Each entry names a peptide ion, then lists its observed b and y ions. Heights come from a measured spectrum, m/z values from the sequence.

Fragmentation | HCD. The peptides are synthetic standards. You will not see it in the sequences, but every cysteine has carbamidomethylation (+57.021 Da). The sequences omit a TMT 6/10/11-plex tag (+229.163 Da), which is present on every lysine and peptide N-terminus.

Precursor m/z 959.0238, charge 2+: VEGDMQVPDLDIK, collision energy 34
[329.239,330] b1
[376.276,579] y1
[458.281,330] b2
[489.360,929] y2
[515.303,80] b3
[604.387,150] y3
[630.330,969] b4
[717.471,340] y4
[761.370,370] b5
[832.498,40] y5
[889.429,999] b6
[929.551,709] y6
[988.497,430] b7
[1028.619,110] y7
[1156.677,20] y8
[1200.577,130] b9
[1287.718,60] y9
[1313.661,20] b10
[1428.688,120] b11
[1459.766,20] y11
[1541.772,10] b12
[1588.809,30] y12

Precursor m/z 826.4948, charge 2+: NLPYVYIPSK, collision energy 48
[344.213,999] b1
[376.276,140] y1
[457.297,310] b2
[463.308,70] y2
[554.350,50] b3
[560.361,310] y3
[673.445,30] y4
[717.413,110] b4
[816.482,50] b5
[979.545,10] b6

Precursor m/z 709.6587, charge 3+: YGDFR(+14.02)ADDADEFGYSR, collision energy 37
[175.119,200] y1
[262.151,30] y2
[393.234,70] b1
[425.214,20] y3
[441.737,70] b5^2+
[450.255,50] b2
[482.236,110] y4
[534.769,210] b7^2+
[565.282,999] b3
[592.283,300] b8^2+
[627.801,30] b9^2+
[629.304,150] y5
[685.315,230] b10^2+
[708.313,10] y12^2+
[712.350,60] b4
[749.836,100] b11^2+
[758.347,220] y6
[781.847,679] y13^2+
[823.370,30] b12^2+
[851.881,110] b13^2+
[867.871,20] y15^2+
[873.374,70] y7
[933.413,20] b14^2+
[944.411,200] y8
[976.929,30] b15^2+
[1059.438,90] y9
[1174.465,30] y10
[1245.502,60] y11

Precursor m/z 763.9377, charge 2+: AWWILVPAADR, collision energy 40
[175.119,999] y1
[290.146,50] y2
[301.207,949] b1
[361.183,30] y3
[432.220,30] y4
[487.287,509] b2
[529.273,390] y5
[628.341,130] y6
[673.366,500] b3
[741.425,190] y7
[786.450,390] b4
[854.509,160] y8
[899.534,200] b5
[998.602,50] b6
[1040.589,120] y9
[1226.668,40] y10
[1352.756,30] b10

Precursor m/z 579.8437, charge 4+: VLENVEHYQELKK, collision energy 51
[329.239,839] b1
[367.270,20] y2^2+
[376.276,290] y1
[423.812,40] y3^2+
[442.323,619] b2
[488.334,40] y4^2+
[525.793,20] b7^2+
[552.363,60] y5^2+
[571.365,919] b3
[633.895,50] y6^2+
[685.408,999] b4
[702.424,10] y7^2+
[733.534,30] y2
[784.477,180] b5
[846.618,20] y3
[913.519,140] b6
[975.660,20] y4
[1103.719,10] y5

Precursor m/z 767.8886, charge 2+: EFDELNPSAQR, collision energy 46
[175.119,549] y1
[303.178,80] y2
[359.213,440] b1
[374.215,70] y3
[461.247,40] y4
[506.281,140] b2
[558.299,230] y5
[621.308,999] b3
[672.342,50] y6
[750.351,739] b4
[785.426,100] y7
[863.435,190] b5
[914.469,150] y8
[977.478,160] b6
[1029.496,30] y9
[1176.564,30] y10

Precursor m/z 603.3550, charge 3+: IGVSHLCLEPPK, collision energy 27
[237.168,30] y2^2+
[285.694,410] y3^2+
[343.254,10] b1
[362.221,270] b5^2+
[376.276,200] y1
[418.763,160] b6^2+
[473.328,190] y2
[486.773,10] y6^2+
[498.779,450] b7^2+
[555.321,220] b8^2+
[570.381,999] y3
[586.376,60] b4
[611.844,10] y8^2+
[619.842,799] b9^2+
[668.368,40] b10^2+
[699.424,120] y4
[723.435,100] b5
[812.508,60] y5
[836.519,50] b6
[972.539,40] y6
[1238.677,30] b9

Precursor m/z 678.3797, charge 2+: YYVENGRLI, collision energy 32
[132.102,30] y1
[245.186,140] y2
[393.234,290] b1
[458.309,50] y4
[556.297,999] b2
[572.352,270] y5
[612.832,220] b8^2+
[655.365,310] b3
[701.394,110] y6
[784.408,390] b4
[800.462,140] y7
[898.451,110] b5
[955.472,80] b6
[963.526,330] y8

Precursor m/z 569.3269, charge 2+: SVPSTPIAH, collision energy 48
[156.077,999] y1
[227.114,200] y2
[317.202,519] b1
[416.271,759] b2
[437.251,20] y4
[513.323,30] b3
[600.355,230] b4
[701.403,240] b5

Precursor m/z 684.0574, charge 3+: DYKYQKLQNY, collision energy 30
[182.081,127] y1
[296.124,164] y2
[345.197,999] b1
[424.183,73] y3
[433.263,345] b3^2+
[508.260,91] b2
[514.794,273] b4^2+
[537.267,18] y4
[578.824,436] b5^2+
[757.453,200] b6^2+
[771.956,91] y8^2+
[813.995,145] b7^2+
[853.488,472] y9^2+
[878.024,127] b8^2+
[894.525,109] y5
[1022.583,55] y6
[1028.582,36] b4
[1156.640,36] b5
[1185.646,73] y7

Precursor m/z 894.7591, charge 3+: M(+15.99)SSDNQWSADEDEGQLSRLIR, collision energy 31
[175.119,400] y1
[377.206,67] b1
[471.796,400] y8^2+
[536.317,999] y9^2+
[593.831,133] y10^2+
[658.352,799] y11^2+
[666.297,133] b4
[908.398,133] b6
[1008.990,466] y17^2+
[1094.477,67] b7
[1110.020,200] y19^2+
[1153.536,200] y20^2+
[1254.579,133] b20^2+
[1367.573,133] b10
[1611.643,67] b12

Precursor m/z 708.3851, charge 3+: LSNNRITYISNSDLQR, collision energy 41
[175.119,999] y1
[303.178,120] y2
[343.254,350] b1
[407.740,250] b5^2+
[416.262,939] y3
[430.286,140] b2
[464.282,20] b6^2+
[514.806,90] b7^2+
[531.289,40] y4
[544.329,150] b3
[596.338,180] b8^2+
[618.321,50] y5
[652.880,90] b9^2+
[658.372,100] b4
[696.396,70] b10^2+
[732.363,50] y6
[753.417,70] b11^2+
[790.413,10] y13^2+
[796.933,30] b12^2+
[819.396,200] y7
[854.447,280] b13^2+
[890.950,30] y15^2+
[910.989,10] b14^2+
[932.480,90] y8
[975.018,40] b15^2+
[1095.543,60] y9
[1196.591,60] y10
[1309.675,20] y11

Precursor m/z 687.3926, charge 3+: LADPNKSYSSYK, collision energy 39
[343.254,250] b1
[376.276,200] y1
[414.291,160] b2
[529.318,999] b3
[539.339,60] y2
[549.340,30] b6^2+
[592.856,30] b7^2+
[626.371,90] y3
[660.882,60] y7^2+
[674.387,20] b8^2+
[713.403,120] y4
[717.903,50] y8^2+
[740.414,30] b5
[766.430,370] y9^2+
[859.462,20] y11^2+
[876.466,50] y5
[963.498,90] y6

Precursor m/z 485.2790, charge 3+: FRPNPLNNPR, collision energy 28
[175.119,160] y1
[267.173,200] b2^2+
[272.172,190] y2
[355.701,350] y6^2+
[372.721,200] b4^2+
[377.239,40] b1
[386.215,70] y3
[421.248,30] b5^2+
[461.249,80] y8^2+
[477.790,130] b6^2+
[500.258,420] y4
[533.340,60] b2
[534.811,400] b7^2+
[591.833,999] b8^2+
[613.342,190] y5
[640.359,110] b9^2+
[710.394,320] y6
[921.490,70] y8